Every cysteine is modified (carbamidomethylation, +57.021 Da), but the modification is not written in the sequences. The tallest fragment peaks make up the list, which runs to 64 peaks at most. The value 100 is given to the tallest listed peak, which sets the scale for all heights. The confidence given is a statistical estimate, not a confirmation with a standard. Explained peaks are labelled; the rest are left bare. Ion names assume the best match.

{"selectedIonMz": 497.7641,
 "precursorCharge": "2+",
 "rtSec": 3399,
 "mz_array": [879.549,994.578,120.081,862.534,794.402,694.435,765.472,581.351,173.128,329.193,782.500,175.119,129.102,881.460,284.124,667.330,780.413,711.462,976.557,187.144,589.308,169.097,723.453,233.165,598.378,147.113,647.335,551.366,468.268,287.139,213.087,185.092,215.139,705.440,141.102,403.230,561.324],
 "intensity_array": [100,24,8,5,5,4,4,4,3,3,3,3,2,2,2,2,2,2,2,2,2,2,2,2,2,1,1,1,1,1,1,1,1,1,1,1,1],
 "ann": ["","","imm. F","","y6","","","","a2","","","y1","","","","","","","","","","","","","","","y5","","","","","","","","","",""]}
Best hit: SIFEETLR
Chance of being right: 0.90
Precursor mass error: +0.5 ppm
Share of listed intensity explained: 9%
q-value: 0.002
Observed mass: 993.514 Da
Order not shown by the fragments: S1-I2, E4-L7

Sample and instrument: Proteolysis: trypsin. What were the spectra measured on? Orbitrap Exploris 480.